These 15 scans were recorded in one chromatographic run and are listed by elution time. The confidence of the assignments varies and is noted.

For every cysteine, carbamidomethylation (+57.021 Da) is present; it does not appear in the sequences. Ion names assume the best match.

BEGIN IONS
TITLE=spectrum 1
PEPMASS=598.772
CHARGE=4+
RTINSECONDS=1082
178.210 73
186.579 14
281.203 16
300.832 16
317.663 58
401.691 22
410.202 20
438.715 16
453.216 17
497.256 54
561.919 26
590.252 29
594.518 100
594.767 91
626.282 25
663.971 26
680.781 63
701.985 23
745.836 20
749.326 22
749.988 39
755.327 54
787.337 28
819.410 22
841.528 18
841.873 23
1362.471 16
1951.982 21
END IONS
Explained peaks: y_5²⁺ 317.66; y_7-NH3²⁺ 401.69; y_7²⁺ 410.20; y_4 497.26; precursor-NH3⁴⁺ 594.52; precursor-NH3⁴⁺+i 594.77; y_16³⁺ 626.28; y_17³⁺ 663.97; y_11²⁺ 680.78; y_18³⁺ 701.99; y_19³⁺ 755.33; b_13²⁺ 787.34; y_14²⁺ 841.87
Shortlist:
  KCNLGHGHKHECDQGHGHQR, probability 90%
Calculated monoisotopic mass: 2391.0570 Da
Precursor neutral mass: 2391.059 Da
Order not fixed by the main ion series: G5-H6, G7-K9, H10-D13, Q14-G15, G17-R20

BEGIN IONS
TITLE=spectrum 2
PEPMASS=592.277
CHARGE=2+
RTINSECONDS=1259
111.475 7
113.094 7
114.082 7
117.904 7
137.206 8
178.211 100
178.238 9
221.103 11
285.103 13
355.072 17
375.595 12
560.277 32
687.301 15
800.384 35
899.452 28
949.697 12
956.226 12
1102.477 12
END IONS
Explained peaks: b_2-CH4SO 221.10; b_2 285.10; precursor-CH4SO²⁺ 560.28; y_5 687.30; y_6 800.38; y_7 899.45
Shortlist:
  M[+15.9949]HVLHCQSR, probability 90%
Calculated monoisotopic mass: 1182.5386 Da
Precursor neutral mass: 1182.539 Da
Order not fixed by the main ion series: M1-H2, H5-R9

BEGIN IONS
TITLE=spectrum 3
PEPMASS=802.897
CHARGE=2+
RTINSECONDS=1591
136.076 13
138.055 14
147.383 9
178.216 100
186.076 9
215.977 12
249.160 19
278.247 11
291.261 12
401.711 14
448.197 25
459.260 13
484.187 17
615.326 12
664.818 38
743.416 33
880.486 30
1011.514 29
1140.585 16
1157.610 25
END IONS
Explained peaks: imm. Y 136.08; a_2 249.16; y_5 459.26; y_13²⁺ 664.82; y_8 743.42; y_9 880.49; y_10 1011.51
Shortlist:
  YLTSEMHGARPGASK, probability 90%
Calculated monoisotopic mass: 1603.7777 Da
Precursor neutral mass: 1603.779 Da
Order not fixed by the main ion series: Y1-L2, T3-E5, G8-R10, P11-K15

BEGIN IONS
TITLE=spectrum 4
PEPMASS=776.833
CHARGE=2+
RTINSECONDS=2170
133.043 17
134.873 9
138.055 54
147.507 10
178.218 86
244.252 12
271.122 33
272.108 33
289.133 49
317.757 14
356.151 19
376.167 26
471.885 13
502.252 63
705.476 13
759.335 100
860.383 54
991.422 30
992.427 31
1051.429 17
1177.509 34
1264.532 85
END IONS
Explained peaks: a_1 133.04; b_2-H2O 271.12; b_2-NH3 272.11; b_2 289.13; b_3 376.17; y_4 502.25; y_6 759.34; y_7 860.38; y_8 991.42; y_8+i 992.43; b_8 1051.43; y_9 1177.51; y_10 1264.53
Shortlist:
  CKSWMTPCPEEK, probability 99%
Calculated monoisotopic mass: 1551.6520 Da
Precursor neutral mass: 1551.651 Da
Order not fixed by the main ion series: C1-K2, P7-C8, P9-K12

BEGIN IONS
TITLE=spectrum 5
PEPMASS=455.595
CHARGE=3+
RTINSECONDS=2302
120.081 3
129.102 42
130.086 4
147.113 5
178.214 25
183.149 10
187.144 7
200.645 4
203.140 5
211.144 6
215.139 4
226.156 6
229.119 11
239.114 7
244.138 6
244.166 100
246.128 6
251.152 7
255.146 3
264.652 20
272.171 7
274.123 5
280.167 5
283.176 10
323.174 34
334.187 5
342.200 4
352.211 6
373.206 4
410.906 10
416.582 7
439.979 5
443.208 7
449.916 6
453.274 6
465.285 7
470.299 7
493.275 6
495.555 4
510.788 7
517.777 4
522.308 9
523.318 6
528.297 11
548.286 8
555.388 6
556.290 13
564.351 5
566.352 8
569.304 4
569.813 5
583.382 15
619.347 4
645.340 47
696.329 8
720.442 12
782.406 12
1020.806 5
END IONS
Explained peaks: y_2 203.14; b_2-NH3 211.14; internal PGK 283.18; y_6²⁺ 323.17; internal VEI 342.20; b_6-NH3²⁺ 352.21; internal PGKC 443.21; precursor-NH3³⁺ 449.92; b_4-NH3 453.27; b_4 470.30; internal EILH 493.28; y_5 548.29; a_5 555.39; internal PGKCL 556.29; b_5-NH3 566.35; y_10²⁺ 569.30; b_5 583.38; y_6 645.34; b_6 720.44; y_7 782.41
Shortlist:
  KVEILHPGKCLA, probability 99%
Calculated monoisotopic mass: 1363.7646 Da
Precursor neutral mass: 1363.763 Da
Order not fixed by the main ion series: K1-V2, E3-I4, G8-C10, L11-A12

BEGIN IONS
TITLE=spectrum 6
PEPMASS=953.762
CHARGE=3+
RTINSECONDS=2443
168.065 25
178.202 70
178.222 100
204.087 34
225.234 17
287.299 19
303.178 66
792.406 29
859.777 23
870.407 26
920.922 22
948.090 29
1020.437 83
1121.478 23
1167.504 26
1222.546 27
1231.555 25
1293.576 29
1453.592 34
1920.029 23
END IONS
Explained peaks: y_2 303.18; precursor-NH3³⁺ 948.09; y_8 1020.44; y_9 1121.48; y_10 1222.55; y_11 1293.58; y_12 1453.59
Shortlist:
  CTHKGRPGPQTWCATTPNFDEDQR, probability 90%
Calculated monoisotopic mass: 2858.2613 Da
Precursor neutral mass: 2858.264 Da
Order not fixed by the main ion series: C1-W12, P17-D22, Q23-R24

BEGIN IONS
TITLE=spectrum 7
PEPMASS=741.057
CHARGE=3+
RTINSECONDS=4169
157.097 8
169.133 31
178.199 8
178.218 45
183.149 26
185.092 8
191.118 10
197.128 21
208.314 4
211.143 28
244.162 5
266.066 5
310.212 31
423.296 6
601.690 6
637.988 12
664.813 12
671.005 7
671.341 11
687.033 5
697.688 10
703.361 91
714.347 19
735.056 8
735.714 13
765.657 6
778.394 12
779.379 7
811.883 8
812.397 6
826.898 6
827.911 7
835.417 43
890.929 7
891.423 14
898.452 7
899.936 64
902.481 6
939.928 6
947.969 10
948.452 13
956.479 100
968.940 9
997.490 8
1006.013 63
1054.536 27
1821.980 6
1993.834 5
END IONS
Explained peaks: internal PV-CO 169.13; a_2 183.15; internal PV 197.13; b_2 211.14; b_3 310.21; b_4 423.30; y_15³⁺ 637.99; y_10²⁺ 664.81; y_17³⁺ 703.36; y_11²⁺ 714.35; precursor-H2O³⁺ 735.06; y_12²⁺ 778.39; y_13-NH3²⁺ 826.90; y_13²⁺ 835.42; y_14-H2O²⁺ 890.93; y_14-NH3²⁺ 891.42; y_7 898.45; y_14²⁺ 899.94; y_15-NH3²⁺ 947.97; y_15²⁺ 956.48; y_16-NH3²⁺ 997.49; y_16²⁺ 1006.01; y_8 1054.54
Shortlist:
  LPVIENKVCNRYEFLNGR, probability 99%
Calculated monoisotopic mass: 2220.1474 Da
Precursor neutral mass: 2220.149 Da
Order not fixed by the main ion series: C9-N10, Y12-R18

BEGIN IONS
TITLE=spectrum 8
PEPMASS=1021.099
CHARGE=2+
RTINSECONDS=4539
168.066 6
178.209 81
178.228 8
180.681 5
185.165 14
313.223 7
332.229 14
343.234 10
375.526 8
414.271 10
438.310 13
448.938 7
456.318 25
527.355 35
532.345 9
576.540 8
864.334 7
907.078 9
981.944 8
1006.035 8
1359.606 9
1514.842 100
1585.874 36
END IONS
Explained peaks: internal KIA 313.22; y_3 332.23; b_3 343.23; internal TKIA 414.27; b_4-H2O 438.31; b_4 456.32; b_5 527.36; y_5 532.35; y_14 1514.84; y_15 1585.87
Shortlist:
  LTKIAPQLSSEELVSLGKK, probability 90%
Calculated monoisotopic mass: 2040.1831 Da
Precursor neutral mass: 2040.183 Da
Order not fixed by the main ion series: L1-K3, P6-V14, S15-L16, G17-K19

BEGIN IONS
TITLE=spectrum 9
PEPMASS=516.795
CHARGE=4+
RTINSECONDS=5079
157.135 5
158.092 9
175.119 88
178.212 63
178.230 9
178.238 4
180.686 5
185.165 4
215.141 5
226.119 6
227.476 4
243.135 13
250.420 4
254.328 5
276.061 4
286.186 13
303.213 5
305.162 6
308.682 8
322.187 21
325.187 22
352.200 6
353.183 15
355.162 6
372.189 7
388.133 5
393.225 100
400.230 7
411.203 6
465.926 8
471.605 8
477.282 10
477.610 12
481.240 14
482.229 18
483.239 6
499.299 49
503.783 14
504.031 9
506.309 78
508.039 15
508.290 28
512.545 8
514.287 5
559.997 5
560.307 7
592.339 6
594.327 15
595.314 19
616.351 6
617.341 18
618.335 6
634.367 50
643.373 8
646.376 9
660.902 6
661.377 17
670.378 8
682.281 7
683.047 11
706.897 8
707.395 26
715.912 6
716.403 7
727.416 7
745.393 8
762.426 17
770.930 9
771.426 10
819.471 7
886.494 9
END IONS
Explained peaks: a_2 158.09; y_1 175.12; internal LE-CO 215.14; internal LE 243.14; y_2-NH3 305.16; y_2 322.19; b_4-H2O 352.20; b_4-NH3 353.18; y_3 393.23; internal KKGY 477.28; b_13³⁺ 477.61; b_5-H2O 481.24; b_5-NH3 482.23; y_4 506.31; precursor-NH3⁴⁺ 512.55; b_6-H2O 594.33; b_6-NH3 595.31; y_5-NH3 617.34; y_5 634.37; y_11-H2O²⁺ 661.38; y_11²⁺ 670.38; b_13-H2O²⁺ 706.90; y_6-NH3 745.39; y_6 762.43; b_14-H2O²⁺ 770.93; b_14-NH3²⁺ 771.43
Shortlist:
  QGALELIKKGYTQQLAFR, probability 90%
Calculated monoisotopic mass: 2063.1528 Da
Precursor neutral mass: 2063.151 Da
Order not fixed by the main ion series: Q1-I7, K8-T12

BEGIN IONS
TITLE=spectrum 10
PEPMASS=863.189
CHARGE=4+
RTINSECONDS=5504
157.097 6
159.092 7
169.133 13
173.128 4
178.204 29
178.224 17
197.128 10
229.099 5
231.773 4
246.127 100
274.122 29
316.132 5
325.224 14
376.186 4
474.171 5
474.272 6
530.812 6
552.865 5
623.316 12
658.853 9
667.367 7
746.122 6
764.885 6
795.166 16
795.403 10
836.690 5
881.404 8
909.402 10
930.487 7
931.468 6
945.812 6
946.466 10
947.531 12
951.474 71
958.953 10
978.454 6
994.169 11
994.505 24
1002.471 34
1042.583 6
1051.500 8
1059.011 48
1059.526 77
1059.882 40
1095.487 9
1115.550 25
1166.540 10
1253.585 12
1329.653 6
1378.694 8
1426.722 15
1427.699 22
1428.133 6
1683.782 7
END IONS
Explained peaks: internal PV-CO 169.13; internal PV 197.13; a_2 246.13; b_2 274.12; internal PVK 325.22; internal PPENGK 623.32; b_12²⁺ 667.37; y_12²⁺ 764.89; y_25³⁺ 951.47; y_16²⁺ 958.95; y_26³⁺ 994.17; y_26³⁺+i 994.51; y_17²⁺ 1002.47; y_18²⁺ 1059.01; b_28³⁺ 1059.53; y_19²⁺ 1115.55; y_23²⁺ 1329.65; y_25²⁺ 1426.72
Shortlist:
  CLPVKPPENGKIISGAMEPDREYYFGQVVR, probability 90%
Calculated monoisotopic mass: 3448.7272 Da
Precursor neutral mass: 3448.727 Da
Order not fixed by the main ion series: C1-L2, P3-V4, E8-K11, G15-E18, P19-V28, V29-R30

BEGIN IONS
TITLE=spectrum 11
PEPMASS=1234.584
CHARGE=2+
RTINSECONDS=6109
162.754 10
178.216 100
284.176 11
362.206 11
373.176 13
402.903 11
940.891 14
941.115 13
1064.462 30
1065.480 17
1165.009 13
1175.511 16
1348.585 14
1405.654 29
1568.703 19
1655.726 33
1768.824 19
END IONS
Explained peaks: y_2 284.18; b_4 373.18; y_10 1064.46; y_11-NH3 1175.51; y_13 1405.65; y_14 1568.70; y_15 1655.73; y_16 1768.82
Shortlist:
  ADSVVDLLSYNVQGSGEATYDHK, probability 90%
Calculated monoisotopic mass: 2467.1503 Da
Precursor neutral mass: 2467.153 Da
Order not fixed by the main ion series: A1-V4, V5-L7, N11-Q13, G14-D21, H22-K23

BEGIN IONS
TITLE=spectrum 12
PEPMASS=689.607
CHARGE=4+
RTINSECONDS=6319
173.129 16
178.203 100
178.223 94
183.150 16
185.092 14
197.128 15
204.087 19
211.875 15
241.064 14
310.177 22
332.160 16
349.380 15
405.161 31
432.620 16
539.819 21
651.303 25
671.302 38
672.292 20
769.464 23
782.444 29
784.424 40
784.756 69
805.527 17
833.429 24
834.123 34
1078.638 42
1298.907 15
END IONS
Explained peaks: y_2 310.18; internal YPA 332.16; b_3 405.16; y_9²⁺ 539.82; b_11²⁺ 651.30; y_6 782.44; y_20³⁺ 784.42; y_20³⁺+i 784.76; y_9 1078.64
Shortlist:
  CPFPLRPDNGFVNYPAKPVLYYK, probability 60%
  none of these, probability 40%
Precursor neutral mass: 2754.399 Da

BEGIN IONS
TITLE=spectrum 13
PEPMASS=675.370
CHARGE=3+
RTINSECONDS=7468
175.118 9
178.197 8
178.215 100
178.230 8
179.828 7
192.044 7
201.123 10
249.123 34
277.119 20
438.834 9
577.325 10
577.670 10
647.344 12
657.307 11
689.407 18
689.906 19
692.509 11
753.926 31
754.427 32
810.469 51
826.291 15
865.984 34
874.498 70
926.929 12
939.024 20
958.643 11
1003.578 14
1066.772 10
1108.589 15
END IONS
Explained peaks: y_1 175.12; a_2 249.12; b_2 277.12; y_11²⁺ 689.41; y_11²⁺+i 689.91; y_12²⁺ 753.93; y_12²⁺+i 754.43; y_13²⁺ 810.47; y_14-NH3²⁺ 865.98; y_14²⁺ 874.50; y_15²⁺ 939.02
Shortlist:
  FEQLELRPVLYNYLAR, probability 90%
Calculated monoisotopic mass: 2023.0891 Da
Precursor neutral mass: 2023.088 Da
Order not fixed by the main ion series: L6-A15

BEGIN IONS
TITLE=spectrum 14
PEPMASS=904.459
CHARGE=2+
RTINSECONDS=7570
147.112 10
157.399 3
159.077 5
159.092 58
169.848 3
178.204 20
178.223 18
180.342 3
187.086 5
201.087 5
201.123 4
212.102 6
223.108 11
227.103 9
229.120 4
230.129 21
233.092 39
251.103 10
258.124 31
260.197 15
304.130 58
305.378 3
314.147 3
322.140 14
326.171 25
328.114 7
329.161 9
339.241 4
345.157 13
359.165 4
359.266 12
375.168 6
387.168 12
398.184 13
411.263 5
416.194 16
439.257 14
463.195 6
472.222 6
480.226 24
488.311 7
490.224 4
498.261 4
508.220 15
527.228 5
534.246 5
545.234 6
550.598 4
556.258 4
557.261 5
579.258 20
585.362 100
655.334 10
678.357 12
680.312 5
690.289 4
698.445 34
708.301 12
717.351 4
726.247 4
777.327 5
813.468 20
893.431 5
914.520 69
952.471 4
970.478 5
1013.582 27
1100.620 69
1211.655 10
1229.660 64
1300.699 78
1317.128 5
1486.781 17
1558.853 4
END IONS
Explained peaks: y_1 147.11; internal SA 159.08; imm. W 159.09; internal AE 201.09; internal VT 201.12; a_2 223.11; internal PE 227.10; internal DL 229.12; internal AW-CO 230.13; b_2-H2O 233.09; b_2 251.10; internal AW 258.12; y_2 260.20; b_3-H2O 304.13; b_3 322.14; internal DLP 326.17; internal AWA 329.16; internal SAW 345.16; y_3 359.27; internal WAE 387.17; internal SAWA 416.19; internal LPEV 439.26; a_4 480.23; y_4 488.31; b_4 508.22; b_5 579.26; y_5 585.36; b_6-H2O 690.29; y_6 698.45; b_6 708.30; b_7-H2O 777.33; y_7 813.47; y_8 914.52; y_9 1013.58; y_10 1100.62; y_11-H2O 1211.66; y_11 1229.66; y_12 1300.70; y_13 1486.78
Shortlist:
  YSAWAESVTDLPEVIK, probability 99%
Calculated monoisotopic mass: 1806.9040 Da
Precursor neutral mass: 1806.903 Da
Order not fixed by the main ion series: Y1-S2

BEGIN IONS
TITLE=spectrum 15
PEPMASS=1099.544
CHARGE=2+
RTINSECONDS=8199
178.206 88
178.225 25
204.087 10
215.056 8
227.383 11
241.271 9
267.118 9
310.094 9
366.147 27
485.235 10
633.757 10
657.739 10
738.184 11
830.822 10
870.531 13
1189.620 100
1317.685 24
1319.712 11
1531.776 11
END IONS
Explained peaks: a_2 267.12; b_3 366.15; y_11 1189.62; y_12 1317.69; y_14 1531.78
Shortlist:
  MYALTSDVQPPLLSTFSGDR, probability 60%
  none of these, probability 40%
Precursor neutral mass: 2197.073 Da

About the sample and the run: The sample was sourced from Macaca mulatta. High Select depletion of abundant plasma proteins, detergent-cocktail extraction, precipitation and on-pellet trypsin digestion (SEPOD); nano-LC on 65 cm CSH C18 column, 180 min gradient, Orbitrap Fusion Lumos DDA, 240k MS1, HCD MS2 in Orbitrap. Sample conditions: material: depleted plasma; health: cortical injury of primary motor cortex; time: 14 days after injury (before second infusion). The digestion used trypsin. Fragmentation: HCD; instrument: Orbitrap Fusion Lumos.